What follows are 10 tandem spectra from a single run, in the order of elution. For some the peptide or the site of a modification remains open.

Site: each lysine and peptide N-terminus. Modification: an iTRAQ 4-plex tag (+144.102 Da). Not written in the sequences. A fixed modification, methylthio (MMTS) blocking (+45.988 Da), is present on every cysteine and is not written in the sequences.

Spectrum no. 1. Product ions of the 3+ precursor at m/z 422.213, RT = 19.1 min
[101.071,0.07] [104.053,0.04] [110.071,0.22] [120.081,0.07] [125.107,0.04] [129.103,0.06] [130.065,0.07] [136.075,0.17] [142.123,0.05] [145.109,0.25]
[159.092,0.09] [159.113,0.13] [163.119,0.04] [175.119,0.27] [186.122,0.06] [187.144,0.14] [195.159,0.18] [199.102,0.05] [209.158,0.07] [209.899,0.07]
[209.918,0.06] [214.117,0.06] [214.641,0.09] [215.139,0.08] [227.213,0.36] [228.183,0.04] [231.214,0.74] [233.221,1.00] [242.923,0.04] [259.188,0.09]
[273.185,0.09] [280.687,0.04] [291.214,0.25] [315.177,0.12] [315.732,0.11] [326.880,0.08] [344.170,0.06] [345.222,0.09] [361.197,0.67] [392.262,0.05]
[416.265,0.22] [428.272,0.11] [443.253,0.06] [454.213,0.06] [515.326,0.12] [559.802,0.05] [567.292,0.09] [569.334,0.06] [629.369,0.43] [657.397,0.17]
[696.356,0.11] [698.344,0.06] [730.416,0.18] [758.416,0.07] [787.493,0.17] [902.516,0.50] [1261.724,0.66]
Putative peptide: DHGLMQYTR, tentative
What each peak is: 175.119 y1; 145.109 tag ion; 110.071 H immonium; 136.075 Y immonium; 567.292 b4; 101.071 Q immonium; 454.213 b3; 698.344 b5; 199.102 b2 2+; 104.053 M immonium

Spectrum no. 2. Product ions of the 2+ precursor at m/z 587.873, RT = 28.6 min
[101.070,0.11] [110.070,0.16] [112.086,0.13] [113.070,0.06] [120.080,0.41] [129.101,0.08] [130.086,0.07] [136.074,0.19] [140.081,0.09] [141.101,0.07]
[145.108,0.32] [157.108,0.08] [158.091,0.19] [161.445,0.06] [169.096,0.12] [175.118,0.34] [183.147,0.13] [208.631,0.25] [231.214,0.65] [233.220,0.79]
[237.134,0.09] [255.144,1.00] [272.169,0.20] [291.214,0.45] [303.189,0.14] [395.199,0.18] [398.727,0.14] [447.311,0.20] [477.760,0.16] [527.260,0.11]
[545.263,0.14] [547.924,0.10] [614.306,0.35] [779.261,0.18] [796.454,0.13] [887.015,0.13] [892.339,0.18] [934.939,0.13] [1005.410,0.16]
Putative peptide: unidentified

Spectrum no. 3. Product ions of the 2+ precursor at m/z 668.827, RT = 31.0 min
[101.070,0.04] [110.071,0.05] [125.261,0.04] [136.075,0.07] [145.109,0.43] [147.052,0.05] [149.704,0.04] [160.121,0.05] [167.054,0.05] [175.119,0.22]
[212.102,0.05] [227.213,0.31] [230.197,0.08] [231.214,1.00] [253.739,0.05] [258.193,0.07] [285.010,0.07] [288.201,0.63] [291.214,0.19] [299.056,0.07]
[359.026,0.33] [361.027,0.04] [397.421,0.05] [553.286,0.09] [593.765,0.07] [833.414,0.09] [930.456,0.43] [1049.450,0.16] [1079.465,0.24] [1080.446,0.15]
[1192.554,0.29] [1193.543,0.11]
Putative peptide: LCPNSTGADIR, good
Elemental formula: C51[13C]3H93N16[15N]O18S2
Monoisotopic mass: 1335.6397 Da
Matched intensity: 42%
What each peak is: 288.201 y2; 930.456 y9; 145.109 tag ion; 1079.465 y10; 175.119 y1; 1049.450 b9; 833.414 y8; 230.197 a1; 258.193 b1

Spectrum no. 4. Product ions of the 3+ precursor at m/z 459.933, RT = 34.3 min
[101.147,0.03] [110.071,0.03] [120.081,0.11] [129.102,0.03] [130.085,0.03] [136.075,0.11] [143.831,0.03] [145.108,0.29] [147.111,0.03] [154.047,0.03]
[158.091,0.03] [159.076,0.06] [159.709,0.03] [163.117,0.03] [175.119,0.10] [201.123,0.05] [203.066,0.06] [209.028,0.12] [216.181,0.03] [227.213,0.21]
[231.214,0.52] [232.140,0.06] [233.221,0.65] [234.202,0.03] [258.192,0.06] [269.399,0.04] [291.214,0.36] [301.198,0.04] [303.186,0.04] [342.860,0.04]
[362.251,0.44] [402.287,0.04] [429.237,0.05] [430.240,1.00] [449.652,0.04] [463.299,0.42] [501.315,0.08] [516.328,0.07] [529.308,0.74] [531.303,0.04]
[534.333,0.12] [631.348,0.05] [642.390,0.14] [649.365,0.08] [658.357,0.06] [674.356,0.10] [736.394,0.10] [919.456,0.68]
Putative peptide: unassigned

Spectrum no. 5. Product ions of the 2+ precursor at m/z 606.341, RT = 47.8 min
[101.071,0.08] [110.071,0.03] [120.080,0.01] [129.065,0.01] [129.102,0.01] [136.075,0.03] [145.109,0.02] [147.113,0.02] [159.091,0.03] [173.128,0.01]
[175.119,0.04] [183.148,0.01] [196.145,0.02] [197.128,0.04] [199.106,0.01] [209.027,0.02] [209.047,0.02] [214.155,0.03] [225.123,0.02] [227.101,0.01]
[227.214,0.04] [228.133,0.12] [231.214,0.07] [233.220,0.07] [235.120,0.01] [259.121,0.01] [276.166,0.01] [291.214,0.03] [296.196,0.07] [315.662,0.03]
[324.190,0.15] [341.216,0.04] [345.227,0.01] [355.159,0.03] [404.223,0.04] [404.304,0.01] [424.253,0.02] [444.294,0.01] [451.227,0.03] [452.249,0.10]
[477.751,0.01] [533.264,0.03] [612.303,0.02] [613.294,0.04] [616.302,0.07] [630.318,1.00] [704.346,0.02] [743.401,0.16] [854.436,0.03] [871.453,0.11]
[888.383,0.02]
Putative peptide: no reliable match

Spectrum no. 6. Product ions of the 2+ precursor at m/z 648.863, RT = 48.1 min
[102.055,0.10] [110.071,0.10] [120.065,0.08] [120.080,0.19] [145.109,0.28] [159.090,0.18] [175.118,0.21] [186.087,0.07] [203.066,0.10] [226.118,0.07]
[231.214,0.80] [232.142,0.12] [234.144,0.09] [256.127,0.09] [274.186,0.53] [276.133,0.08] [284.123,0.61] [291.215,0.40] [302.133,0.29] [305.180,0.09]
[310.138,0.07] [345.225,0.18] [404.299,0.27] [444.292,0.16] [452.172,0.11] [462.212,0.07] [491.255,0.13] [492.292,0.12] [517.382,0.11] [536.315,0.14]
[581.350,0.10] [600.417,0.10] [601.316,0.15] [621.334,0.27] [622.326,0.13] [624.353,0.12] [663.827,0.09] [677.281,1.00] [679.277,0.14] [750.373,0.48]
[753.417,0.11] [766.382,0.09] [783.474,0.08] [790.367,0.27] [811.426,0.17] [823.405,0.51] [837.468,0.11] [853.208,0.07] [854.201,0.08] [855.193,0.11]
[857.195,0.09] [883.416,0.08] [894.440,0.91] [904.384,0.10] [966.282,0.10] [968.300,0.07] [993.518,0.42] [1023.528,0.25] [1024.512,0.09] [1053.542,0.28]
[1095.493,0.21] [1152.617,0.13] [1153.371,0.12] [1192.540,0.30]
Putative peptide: VGGWGPIPDVR, fair
What each peak is: 274.186 y2; 145.109 tag ion; 1053.542 y10; 1023.528 b9; 175.118 y1; 159.090 W immonium; 601.316 b5; 753.417 y7

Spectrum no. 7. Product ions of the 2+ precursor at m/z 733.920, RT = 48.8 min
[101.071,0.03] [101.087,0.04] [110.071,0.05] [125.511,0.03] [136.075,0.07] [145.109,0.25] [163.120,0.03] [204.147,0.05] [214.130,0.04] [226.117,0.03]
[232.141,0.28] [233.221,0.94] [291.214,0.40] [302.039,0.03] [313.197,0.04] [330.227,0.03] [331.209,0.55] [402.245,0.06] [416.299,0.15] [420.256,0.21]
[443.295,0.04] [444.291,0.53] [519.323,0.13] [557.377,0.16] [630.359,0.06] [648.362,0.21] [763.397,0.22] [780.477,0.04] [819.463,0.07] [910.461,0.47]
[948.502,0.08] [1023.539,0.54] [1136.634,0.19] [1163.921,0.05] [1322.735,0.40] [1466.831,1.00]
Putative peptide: VSLFEVDLEK, tentative / SVLFEVDLEK, speculative
These differ by one swap of neighbours.
What each peak is, taking the likeliest candidate: 1466.831 prec; 331.209 b2; 1023.539 y7; 444.291 b3; 291.214 y1; 145.109 tag ion; 648.362 y4; 420.256 y2; 1136.634 y8; 416.299 a3; 819.463 b6; 402.245 y2-H2O; 630.359 y4-H2O; 313.197 b2-H2O

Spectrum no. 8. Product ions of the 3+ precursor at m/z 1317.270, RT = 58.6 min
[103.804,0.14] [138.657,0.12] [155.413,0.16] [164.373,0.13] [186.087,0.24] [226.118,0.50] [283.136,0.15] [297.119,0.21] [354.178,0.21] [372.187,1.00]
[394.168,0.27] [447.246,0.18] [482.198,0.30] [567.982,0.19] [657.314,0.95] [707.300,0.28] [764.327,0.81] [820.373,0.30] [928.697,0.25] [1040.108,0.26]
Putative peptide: unidentified

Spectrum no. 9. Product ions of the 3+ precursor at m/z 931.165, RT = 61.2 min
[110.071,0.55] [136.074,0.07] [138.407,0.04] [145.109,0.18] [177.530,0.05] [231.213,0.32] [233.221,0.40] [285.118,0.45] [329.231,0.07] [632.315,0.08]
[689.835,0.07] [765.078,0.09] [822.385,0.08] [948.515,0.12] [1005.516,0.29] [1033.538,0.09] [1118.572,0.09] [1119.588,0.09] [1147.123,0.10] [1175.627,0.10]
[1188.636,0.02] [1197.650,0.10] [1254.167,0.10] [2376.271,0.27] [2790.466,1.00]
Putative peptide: LAPEKEYLLYRDDDILGTLHE, good
Elemental formula: C121[13C]6H199N29[15N]2O39
Monoisotopic mass: 2790.4683 Da
Matched intensity: 46%
What each peak is: 110.071 H immonium; 285.118 y2; 1005.516 b14 2+; 2376.271 b18-H2O; 145.109 tag ion; 1254.167 b19 2+; 1197.650 b18 2+; 1147.123 b17 2+; 136.074 Y immonium; 329.231 b2; 1188.636 b18-H2O 2+

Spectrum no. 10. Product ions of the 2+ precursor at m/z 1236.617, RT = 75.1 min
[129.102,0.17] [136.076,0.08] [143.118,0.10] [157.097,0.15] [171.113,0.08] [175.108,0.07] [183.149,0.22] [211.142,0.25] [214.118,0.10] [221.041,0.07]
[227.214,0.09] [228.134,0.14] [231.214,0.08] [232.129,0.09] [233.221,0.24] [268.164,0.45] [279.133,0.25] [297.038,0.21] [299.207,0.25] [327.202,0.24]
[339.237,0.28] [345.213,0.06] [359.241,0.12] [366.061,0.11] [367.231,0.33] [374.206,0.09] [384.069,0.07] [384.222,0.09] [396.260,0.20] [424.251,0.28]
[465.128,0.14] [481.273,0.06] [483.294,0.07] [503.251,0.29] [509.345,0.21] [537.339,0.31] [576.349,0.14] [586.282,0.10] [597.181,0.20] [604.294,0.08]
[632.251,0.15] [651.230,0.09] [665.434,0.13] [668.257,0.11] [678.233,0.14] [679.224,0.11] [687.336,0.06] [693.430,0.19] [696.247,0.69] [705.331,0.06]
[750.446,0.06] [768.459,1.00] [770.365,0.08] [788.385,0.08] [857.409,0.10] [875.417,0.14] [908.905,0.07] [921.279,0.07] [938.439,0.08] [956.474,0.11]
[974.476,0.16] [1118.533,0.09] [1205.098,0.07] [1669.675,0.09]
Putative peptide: not identified

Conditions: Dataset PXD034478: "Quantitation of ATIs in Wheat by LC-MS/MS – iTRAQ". Species in the dataset: Triticum aestivum and Triticum turgidum subsp. durum. Sample details: material: wholemeal flour (grain); extract: total extractable protein (50% 1-propanol, Tris-HCl, DTT), tryptic peptides; itraq mix: control cultivar (114, 116) and ATI-silenced line (115, 117). The peptides come from proteins digested with trypsin. What were the spectra measured on? Q Exactive HF.